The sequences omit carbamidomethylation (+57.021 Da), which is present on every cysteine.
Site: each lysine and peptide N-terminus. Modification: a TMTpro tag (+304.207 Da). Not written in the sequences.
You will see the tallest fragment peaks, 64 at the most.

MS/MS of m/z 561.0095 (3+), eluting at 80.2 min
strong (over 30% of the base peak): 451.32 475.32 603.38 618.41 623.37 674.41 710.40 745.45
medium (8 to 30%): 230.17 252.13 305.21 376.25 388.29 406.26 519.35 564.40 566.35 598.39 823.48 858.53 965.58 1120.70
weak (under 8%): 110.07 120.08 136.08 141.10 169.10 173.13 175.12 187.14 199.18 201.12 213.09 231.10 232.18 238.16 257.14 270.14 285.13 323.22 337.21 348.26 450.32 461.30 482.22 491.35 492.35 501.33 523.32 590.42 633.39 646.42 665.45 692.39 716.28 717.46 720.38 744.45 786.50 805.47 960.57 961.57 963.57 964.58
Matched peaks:
  173.13 internal LS-CO
  201.12 internal LS
  305.21 cleaved tag
  348.26 a1+
  376.25 b1+
  451.32 y1+
  475.32 b2+
  566.35 y2+
  603.38 b3+
  623.37 y3+
  646.42 a4+
  674.41 b4+
  692.39 y4-H2O+
  710.40 y4+
  717.46 a5+
  745.45 b5+
  805.47 y5-H2O+
  823.48 y5+
  858.53 b6+
Plausible peptides: {"AVQAAILSGDK": "secure, 99%"}
Modified residues: only the fixed ones
Formula: C62[13C]14H131N15[15N]4O22
Precursor error: -0.0 ppm
Backbone bonds with an ion: 10 of 10
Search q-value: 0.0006
Neutral mass: 1680.007 Da
Order taken from the database: none

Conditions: The sample material stems from Mus musculus. Conditions of this sample: material: chondrocytes; extract: total protein (unenriched); fraction: 11. The protease used was trypsin. Run on Orbitrap Fusion Lumos.